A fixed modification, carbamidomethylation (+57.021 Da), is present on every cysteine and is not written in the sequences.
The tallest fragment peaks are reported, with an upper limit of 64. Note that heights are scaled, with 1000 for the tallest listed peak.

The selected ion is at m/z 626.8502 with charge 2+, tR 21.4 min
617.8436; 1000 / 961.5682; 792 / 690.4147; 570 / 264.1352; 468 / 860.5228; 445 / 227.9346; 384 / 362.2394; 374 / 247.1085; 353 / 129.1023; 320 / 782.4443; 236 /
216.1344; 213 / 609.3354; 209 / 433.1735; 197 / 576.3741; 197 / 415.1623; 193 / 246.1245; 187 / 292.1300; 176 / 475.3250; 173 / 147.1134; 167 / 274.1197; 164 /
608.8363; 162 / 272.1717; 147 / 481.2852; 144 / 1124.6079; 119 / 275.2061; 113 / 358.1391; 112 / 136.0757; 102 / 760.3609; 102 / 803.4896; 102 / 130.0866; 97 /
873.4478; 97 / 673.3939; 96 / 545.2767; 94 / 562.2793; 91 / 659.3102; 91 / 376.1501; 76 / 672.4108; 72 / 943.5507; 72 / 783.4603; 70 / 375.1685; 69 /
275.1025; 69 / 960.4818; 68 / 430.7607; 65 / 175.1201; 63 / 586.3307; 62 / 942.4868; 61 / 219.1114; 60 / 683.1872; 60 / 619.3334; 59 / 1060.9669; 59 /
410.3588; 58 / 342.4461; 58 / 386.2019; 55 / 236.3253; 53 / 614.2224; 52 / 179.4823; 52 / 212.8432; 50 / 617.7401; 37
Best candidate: QYTGINTISKK
How sure: 99%
Next best: nothing close
Formula: C55H93N15O18
Precursor error: +2.8 ppm
Explained intensity: 69%
Bonds covered: 9 of 10
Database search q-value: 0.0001
Neutral mass: 1251.686 Da
Stretches of unproven order: Q1-Y2
Annotated peaks:
129.1023 y1-H2O
130.0866 y1-NH3
136.0757 imm(Y)
147.1134 y1
216.1344 internal-SK
264.1352 a2
274.1197 b2-H2O
275.1025 b2-NH3
275.2061 y2
292.1300 b2
362.2394 y3
375.1685 b3-H2O
376.1501 b3-NH3
386.2019 internal-TGIN
430.7607 y8²⁺
433.1735 b4-NH3
475.3250 y4
481.2852 y9²⁺
545.2767 b5-H2O
576.3741 y5
617.8436 p-H2O²⁺
659.3102 b6-H2O
672.4108 y6-H2O
673.3939 y6-NH3
690.4147 y6
760.3609 b7-H2O
803.4896 y7
860.5228 y8
873.4478 b8-H2O
943.5507 y9-H2O
960.4818 b9-H2O
961.5682 y9

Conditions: Species in the dataset: Mus musculus and Heterocephalus glaber. The sample: extract: in-gel tryptic digest. Protein cleavage by trypsin. Which instrument and fragmentation? Orbitrap Exploris 480 and HCD.